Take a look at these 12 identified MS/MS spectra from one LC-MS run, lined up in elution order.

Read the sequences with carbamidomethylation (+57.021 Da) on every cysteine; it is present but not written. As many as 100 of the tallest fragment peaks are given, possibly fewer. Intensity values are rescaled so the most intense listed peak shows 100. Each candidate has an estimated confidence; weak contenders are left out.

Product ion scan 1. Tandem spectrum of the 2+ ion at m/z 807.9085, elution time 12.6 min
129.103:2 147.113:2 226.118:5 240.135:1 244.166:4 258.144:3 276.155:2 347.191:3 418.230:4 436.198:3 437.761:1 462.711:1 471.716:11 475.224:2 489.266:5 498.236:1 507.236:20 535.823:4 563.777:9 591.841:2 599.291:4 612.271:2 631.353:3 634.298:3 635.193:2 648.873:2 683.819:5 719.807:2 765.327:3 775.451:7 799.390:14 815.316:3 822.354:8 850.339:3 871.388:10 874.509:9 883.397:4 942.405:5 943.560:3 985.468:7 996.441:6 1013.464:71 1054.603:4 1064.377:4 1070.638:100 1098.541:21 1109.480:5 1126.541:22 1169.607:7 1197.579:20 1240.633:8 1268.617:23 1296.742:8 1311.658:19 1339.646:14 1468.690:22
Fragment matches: [(129.103, "y1-H2O"), (147.113, "y1"), (258.144, "y2-H2O"), (276.155, "y2"), (347.191, "y3"), (418.230, "y4"), (436.198, "b7(2+)"), (462.711, "b8-H2O(2+)"), (471.716, "b8(2+)"), (489.266, "y5"), (498.236, "b9-H2O(2+)"), (507.236, "b9(2+)"), (563.777, "b10(2+)"), (599.291, "b11(2+)"), (799.390, "precursor-NH3(2+)"), (871.388, "b7"), (985.468, "a9"), (996.441, "b9-NH3"), (1013.464, "b9"), (1126.541, "b10"), (1197.579, "b11"), (1268.617, "b12"), (1311.658, "a13"), (1339.646, "b13"), (1468.690, "b14")]
Proposed sequence: RQQEEEAAAIAAAEK
ID confidence: almost certain

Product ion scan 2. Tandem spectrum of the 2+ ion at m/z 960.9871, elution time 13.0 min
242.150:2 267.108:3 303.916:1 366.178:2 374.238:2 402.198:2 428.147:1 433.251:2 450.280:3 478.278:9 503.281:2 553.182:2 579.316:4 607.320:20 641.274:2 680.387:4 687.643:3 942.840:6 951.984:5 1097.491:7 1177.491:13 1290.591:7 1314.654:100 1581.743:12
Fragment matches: [(242.150, "b3"), (267.108, "internal-HE"), (366.178, "internal-VHE"), (374.238, "y4"), (450.280, "a5"), (478.278, "b5"), (503.281, "y5"), (607.320, "b6"), (951.984, "precursor-H2O(2+)"), (1290.591, "b12"), (1314.654, "y12")]
Proposed sequence: AGLVHEPDNDELKEGVAK
ID confidence: highly likely

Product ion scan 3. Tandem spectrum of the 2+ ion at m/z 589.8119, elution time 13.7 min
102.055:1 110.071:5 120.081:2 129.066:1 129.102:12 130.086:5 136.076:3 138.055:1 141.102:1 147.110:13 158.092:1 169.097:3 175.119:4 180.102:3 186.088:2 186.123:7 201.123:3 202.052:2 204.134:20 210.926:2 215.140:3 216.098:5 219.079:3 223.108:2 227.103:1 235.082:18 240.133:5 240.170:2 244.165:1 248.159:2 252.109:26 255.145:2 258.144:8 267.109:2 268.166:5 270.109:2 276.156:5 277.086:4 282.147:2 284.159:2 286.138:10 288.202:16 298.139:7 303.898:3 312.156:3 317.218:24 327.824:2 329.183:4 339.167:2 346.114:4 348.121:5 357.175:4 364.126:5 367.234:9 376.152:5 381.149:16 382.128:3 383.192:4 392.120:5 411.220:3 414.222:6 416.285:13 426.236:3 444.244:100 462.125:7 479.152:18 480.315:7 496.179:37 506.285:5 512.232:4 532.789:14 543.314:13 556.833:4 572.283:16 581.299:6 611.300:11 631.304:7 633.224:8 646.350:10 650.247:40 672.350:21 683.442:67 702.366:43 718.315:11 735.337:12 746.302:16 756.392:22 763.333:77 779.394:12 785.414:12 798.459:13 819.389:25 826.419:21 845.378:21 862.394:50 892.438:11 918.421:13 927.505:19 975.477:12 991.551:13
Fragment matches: [(102.055, "Imm-E"), (110.071, "Imm-H"), (129.102, "y1-H2O"), (130.086, "y1-NH3"), (147.110, "y1"), (186.123, "y2-H2O"), (204.134, "y2"), (235.082, "b2-NH3"), (252.109, "b2"), (267.109, "internal-HE"), (268.166, "internal-PGI"), (270.109, "internal-DPG"), (317.218, "y3"), (364.126, "b3-NH3"), (367.234, "internal-PGIV"), (381.149, "b3"), (383.192, "internal-DPGI"), (416.285, "y4"), (479.152, "b4-NH3"), (480.315, "internal-PGIVL"), (496.179, "b4"), (532.789, "y10(2+)"), (581.299, "precursor-NH3(2+)"), (633.224, "b6-NH3"), (650.247, "b6"), (683.442, "y7"), (735.337, "a7"), (746.302, "b7-NH3"), (763.333, "b7"), (798.459, "y8"), (845.378, "b8-NH3"), (862.394, "b8"), (927.505, "y9"), (975.477, "b9")]
Proposed sequence: NHEDPGIVLGK
ID confidence: almost certain

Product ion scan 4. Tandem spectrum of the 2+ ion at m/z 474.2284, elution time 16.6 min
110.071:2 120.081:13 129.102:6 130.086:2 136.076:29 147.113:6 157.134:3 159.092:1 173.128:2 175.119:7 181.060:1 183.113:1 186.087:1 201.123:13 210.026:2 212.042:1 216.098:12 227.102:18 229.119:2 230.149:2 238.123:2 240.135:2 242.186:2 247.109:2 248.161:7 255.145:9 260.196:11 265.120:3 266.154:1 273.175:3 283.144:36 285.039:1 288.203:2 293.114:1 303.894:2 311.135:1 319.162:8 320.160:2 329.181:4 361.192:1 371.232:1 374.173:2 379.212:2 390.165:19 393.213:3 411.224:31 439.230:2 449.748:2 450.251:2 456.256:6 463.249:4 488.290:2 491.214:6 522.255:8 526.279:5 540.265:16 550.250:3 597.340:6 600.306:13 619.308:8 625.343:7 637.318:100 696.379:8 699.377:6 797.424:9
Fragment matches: [(120.081, "Imm-F"), (129.102, "y1-H2O"), (130.086, "y1-NH3"), (136.076, "Imm-Y"), (147.113, "y1"), (227.102, "internal-PE"), (230.149, "y2-H2O"), (247.109, "internal-YT-H2O"), (248.161, "y2"), (265.120, "internal-YT"), (283.144, "a2"), (293.114, "internal-EY"), (311.135, "b2"), (319.162, "y5(2+)"), (374.173, "internal-FPE"), (390.165, "internal-PEY"), (393.213, "y3-H2O"), (411.224, "y3"), (491.214, "internal-PEYT"), (522.255, "y4-H2O"), (540.265, "y4"), (619.308, "y5-H2O"), (637.318, "y5")]
Proposed sequence: YFPEYTK
ID confidence: almost certain

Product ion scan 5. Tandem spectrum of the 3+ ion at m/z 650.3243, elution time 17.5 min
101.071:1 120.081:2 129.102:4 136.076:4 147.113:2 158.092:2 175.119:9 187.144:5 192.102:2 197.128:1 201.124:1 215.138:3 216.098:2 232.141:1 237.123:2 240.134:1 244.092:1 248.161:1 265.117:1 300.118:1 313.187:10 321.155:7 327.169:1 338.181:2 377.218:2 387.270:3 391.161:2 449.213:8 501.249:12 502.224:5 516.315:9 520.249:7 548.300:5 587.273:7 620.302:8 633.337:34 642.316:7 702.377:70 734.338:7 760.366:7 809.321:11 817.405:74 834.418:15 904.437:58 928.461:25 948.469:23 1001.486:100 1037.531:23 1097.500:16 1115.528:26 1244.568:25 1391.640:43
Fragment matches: [(101.071, "Imm-Q"), (120.081, "Imm-F"), (158.092, "y1-NH3"), (175.119, "y1"), (187.144, "a2"), (197.128, "b2-H2O"), (215.138, "b2"), (216.098, "internal-SQ"), (244.092, "internal-EN"), (300.118, "internal-PSD"), (387.270, "y3"), (391.161, "internal-FEN"), (501.249, "y9(2+)"), (516.315, "y4"), (702.377, "y6"), (760.366, "y13(2+)"), (817.405, "y7"), (904.437, "y8"), (948.469, "b8"), (1001.486, "y9"), (1115.528, "y10"), (1244.568, "y11"), (1391.640, "y12")]
Proposed sequence: LTSQKFENPSDGEEVLR
ID confidence: almost certain

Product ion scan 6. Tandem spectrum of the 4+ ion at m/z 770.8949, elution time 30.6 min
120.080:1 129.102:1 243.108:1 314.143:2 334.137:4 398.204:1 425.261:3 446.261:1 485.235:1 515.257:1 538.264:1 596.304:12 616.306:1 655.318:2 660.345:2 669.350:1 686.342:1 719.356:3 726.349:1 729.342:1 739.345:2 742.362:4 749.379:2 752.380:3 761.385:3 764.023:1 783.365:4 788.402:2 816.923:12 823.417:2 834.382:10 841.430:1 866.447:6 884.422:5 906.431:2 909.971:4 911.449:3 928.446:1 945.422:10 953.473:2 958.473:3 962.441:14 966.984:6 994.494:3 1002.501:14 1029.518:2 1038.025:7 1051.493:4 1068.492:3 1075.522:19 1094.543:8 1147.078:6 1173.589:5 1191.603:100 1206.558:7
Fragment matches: [(120.080, "Imm-F"), (243.108, "internal-GGQ"), (314.143, "internal-GGQA"), (425.261, "y3"), (596.304, "y11(2+)"), (660.345, "y12(2+)"), (669.350, "b8-H2O"), (726.349, "y6"), (783.365, "y7"), (788.402, "b9"), (816.923, "y16(2+)"), (841.430, "b10-H2O"), (866.447, "y17(2+)"), (884.422, "y8"), (909.971, "y18(2+)"), (958.473, "y19-NH3(2+)"), (966.984, "y19(2+)"), (1002.501, "y20(2+)"), (1029.518, "y21-NH3(2+)"), (1038.025, "y21(2+)"), (1094.543, "y10"), (1147.078, "y23(2+)"), (1173.589, "y11-H2O"), (1191.603, "y11")]
Proposed sequence: LSTAATAATAFAANSVGGQAKPPLTGEGDHLR
ID confidence: highly likely
Likely also present: GEFMLQDSADAIDK [z=2] - b3 334.137, y8 834.382, y10 1075.522, y11 1206.558

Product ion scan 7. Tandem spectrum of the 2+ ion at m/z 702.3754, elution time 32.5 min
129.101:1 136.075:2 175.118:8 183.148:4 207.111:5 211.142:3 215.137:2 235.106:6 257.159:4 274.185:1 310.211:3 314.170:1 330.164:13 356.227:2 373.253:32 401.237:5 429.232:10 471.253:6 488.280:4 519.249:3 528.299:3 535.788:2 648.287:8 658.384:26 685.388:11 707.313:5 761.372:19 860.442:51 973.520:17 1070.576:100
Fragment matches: [(136.075, "Imm-Y"), (175.118, "y1"), (183.148, "internal-PI-CO"), (207.111, "a2"), (211.142, "internal-PI"), (235.106, "b2"), (310.211, "internal-VPI"), (519.249, "y4"), (535.788, "y9(2+)"), (648.287, "y5"), (761.372, "y6"), (860.442, "y7"), (973.520, "y8"), (1070.576, "y9")]
Proposed sequence: AYVPIVLEQTDR
ID confidence: almost certain

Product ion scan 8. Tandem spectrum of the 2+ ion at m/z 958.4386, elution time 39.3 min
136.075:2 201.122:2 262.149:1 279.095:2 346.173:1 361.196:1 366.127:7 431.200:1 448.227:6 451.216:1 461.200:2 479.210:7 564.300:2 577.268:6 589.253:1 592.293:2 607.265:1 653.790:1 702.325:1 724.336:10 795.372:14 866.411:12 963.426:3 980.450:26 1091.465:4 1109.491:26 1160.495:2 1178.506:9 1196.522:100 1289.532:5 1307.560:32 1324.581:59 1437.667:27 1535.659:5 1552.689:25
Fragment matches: [(136.075, "Imm-Y"), (201.122, "b2"), (262.149, "y2"), (279.095, "internal-YD"), (346.173, "b3-H2O"), (366.127, "internal-SYD"), (431.200, "y3-NH3"), (448.227, "y3"), (451.216, "a4"), (461.200, "b4-H2O"), (479.210, "b4"), (564.300, "a5"), (577.268, "y4"), (592.293, "b5"), (653.790, "y11-H2O(2+)"), (724.336, "y5"), (795.372, "y6"), (866.411, "y7"), (963.426, "y8-NH3"), (980.450, "y8"), (1109.491, "y9"), (1178.506, "y10-H2O"), (1196.522, "y10"), (1307.560, "y11-NH3"), (1324.581, "y11"), (1437.667, "y12"), (1535.659, "y13-NH3"), (1552.689, "y13")]
Proposed sequence: LSYDLQSENAAFEWSR
ID confidence: almost certain

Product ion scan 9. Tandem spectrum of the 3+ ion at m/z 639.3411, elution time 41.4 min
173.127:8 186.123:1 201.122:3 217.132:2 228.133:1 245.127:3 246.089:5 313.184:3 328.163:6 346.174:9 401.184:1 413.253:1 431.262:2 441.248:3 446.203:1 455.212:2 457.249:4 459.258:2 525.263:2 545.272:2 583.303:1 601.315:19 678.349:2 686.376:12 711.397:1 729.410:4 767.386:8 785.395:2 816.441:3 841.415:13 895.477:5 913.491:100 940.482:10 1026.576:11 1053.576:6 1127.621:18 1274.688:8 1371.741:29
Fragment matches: [(173.127, "a2"), (201.122, "b2"), (217.132, "internal-PF-CO"), (245.127, "internal-PF"), (246.089, "internal-MN"), (313.184, "internal-PSK"), (328.163, "internal-PFT-H2O"), (346.174, "internal-PFT"), (446.203, "b4"), (455.212, "internal-PDLE"), (457.249, "y8(2+)"), (459.258, "internal-PFTI"), (525.263, "internal-PSKPD"), (545.272, "b5"), (583.303, "y5-H2O"), (601.315, "y5"), (686.376, "y12(2+)"), (711.397, "y6-H2O"), (729.410, "y6"), (816.441, "y7"), (895.477, "y8-H2O"), (913.491, "y8"), (1026.576, "y9"), (1127.621, "y10"), (1274.688, "y11"), (1371.741, "y12")]
Proposed sequence: SLMNVPFTIPSKPDLEK
ID confidence: almost certain

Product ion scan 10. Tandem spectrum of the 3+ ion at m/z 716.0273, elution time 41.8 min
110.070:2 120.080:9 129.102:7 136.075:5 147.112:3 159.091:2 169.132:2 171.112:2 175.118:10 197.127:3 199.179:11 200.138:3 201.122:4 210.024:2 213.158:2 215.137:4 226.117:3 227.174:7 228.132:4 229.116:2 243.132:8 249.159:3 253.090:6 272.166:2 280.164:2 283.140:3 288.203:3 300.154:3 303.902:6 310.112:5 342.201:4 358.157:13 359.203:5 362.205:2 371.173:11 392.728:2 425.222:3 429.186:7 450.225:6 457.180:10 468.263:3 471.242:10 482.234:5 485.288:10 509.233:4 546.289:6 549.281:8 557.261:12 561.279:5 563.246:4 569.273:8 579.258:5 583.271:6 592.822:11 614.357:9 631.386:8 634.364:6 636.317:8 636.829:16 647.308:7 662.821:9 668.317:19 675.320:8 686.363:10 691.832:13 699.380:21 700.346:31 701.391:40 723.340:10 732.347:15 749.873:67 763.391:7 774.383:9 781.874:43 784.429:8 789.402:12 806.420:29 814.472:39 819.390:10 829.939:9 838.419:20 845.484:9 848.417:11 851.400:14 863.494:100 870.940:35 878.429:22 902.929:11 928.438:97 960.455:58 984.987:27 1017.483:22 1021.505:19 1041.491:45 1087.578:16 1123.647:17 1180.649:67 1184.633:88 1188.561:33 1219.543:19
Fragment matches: [(175.118, "y1"), (199.179, "a2"), (227.174, "b2"), (342.201, "b3"), (471.242, "b4"), (482.234, "y8(2+)"), (485.288, "y4-CH4SO"), (583.271, "y10(2+)"), (636.317, "y12-CH4SO(2+)"), (668.317, "y12(2+)"), (700.346, "y13-CH4SO(2+)"), (723.340, "y13-H2O(2+)"), (732.347, "y13(2+)"), (781.874, "y14(2+)"), (806.420, "y15-CH4SO(2+)"), (838.419, "y15(2+)"), (870.940, "y16-CH4SO(2+)"), (902.929, "y16(2+)"), (960.455, "y17(2+)"), (1219.543, "y11-NH3")]
Proposed sequence: ILDEIVQVASDDAIDM[+15.9949]ARR
ID confidence: almost certain

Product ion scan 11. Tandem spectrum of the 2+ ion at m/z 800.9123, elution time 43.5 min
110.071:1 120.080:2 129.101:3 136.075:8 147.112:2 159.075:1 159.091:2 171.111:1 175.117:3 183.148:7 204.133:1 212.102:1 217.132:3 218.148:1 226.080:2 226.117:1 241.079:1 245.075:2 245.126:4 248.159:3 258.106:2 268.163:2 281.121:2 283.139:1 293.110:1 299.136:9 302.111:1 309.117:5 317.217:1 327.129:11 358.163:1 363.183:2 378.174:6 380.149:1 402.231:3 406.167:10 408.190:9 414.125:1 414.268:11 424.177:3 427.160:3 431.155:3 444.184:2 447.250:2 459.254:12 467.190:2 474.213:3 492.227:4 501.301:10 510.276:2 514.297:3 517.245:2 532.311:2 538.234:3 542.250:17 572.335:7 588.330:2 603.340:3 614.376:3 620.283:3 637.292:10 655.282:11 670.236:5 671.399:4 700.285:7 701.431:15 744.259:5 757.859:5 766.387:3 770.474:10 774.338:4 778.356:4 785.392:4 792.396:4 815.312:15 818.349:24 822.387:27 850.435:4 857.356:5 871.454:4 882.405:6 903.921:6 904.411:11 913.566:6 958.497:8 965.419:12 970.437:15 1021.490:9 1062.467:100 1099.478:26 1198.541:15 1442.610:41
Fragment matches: [(129.101, "y1-H2O"), (147.112, "y1"), (159.091, "Imm-W"), (218.148, "y2"), (241.079, "b2-NH3"), (258.106, "b2"), (317.217, "y3"), (414.268, "y4"), (427.160, "b3-NH3"), (444.184, "b3"), (501.301, "y5"), (670.236, "b5-H2O"), (792.396, "precursor-NH3(2+)"), (913.566, "y9")]
Proposed sequence: QEWDEIVSLSPVAK
ID confidence: highly likely
Likely also present: NSGAHAVVEGVGDHALEYMTGGCIVVLGPTGK [z=4] - y2 204.133, y4 402.231, y5 459.254, b6 538.234, y6 572.335, y7 671.399, y8 770.474

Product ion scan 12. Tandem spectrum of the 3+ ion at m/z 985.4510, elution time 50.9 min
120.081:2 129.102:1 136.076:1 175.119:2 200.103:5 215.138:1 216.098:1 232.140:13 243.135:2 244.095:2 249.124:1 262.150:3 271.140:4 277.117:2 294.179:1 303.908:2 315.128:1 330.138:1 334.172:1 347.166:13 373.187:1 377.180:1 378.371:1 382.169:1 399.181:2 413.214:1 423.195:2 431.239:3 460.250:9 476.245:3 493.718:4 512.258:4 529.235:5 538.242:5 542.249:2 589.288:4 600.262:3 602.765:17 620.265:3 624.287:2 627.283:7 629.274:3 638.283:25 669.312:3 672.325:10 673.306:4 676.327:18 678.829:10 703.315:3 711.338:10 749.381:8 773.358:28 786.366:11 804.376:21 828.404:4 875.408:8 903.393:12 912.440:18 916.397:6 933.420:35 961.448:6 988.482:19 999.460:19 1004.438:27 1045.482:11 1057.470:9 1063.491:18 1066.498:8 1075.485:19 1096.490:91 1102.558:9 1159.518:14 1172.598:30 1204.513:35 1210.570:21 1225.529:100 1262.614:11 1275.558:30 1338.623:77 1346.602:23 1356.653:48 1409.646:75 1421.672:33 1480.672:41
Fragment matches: [(120.081, "Imm-F"), (136.076, "Imm-Y"), (175.119, "y1"), (200.103, "internal-AQ"), (215.138, "internal-LE-CO"), (216.098, "internal-QS"), (232.140, "y2"), (243.135, "internal-LE"), (249.124, "internal-FE-CO"), (271.140, "internal-AAQ"), (277.117, "internal-FE"), (330.138, "y3-NH3"), (347.166, "y3"), (399.181, "b4"), (423.195, "internal-GHID"), (460.250, "y4"), (493.718, "b9-H2O(2+)"), (512.258, "b5"), (529.235, "b10-H2O(2+)"), (538.242, "b10(2+)"), (589.288, "y5"), (602.765, "b11(2+)"), (627.283, "b6"), (629.274, "b12-H2O(2+)"), (638.283, "b12(2+)"), (676.327, "y6"), (773.358, "b15(2+)"), (786.366, "y7-H2O"), (804.376, "y7"), (903.393, "b8"), (916.397, "y8-NH3"), (933.420, "y8"), (1004.438, "b9"), (1057.470, "b10-H2O"), (1075.485, "b10"), (1096.490, "y9"), (1204.513, "b11"), (1225.529, "y10"), (1275.558, "b12"), (1338.623, "y11"), (1346.602, "b13"), (1409.646, "y12"), (1480.672, "y13")]
Proposed sequence: GFGHIDFETAEAAQAALEYEQSELDGR
ID confidence: almost certain

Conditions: Biological source: Polytomella sp. SAG 198.80. Sample conditions: strain: SAG 198.80; material: cells; medium: HAP medium with acetate (1 gC/L); time: exponential growth phase. Digestion: trypsin. Data acquired on Q Exactive HF.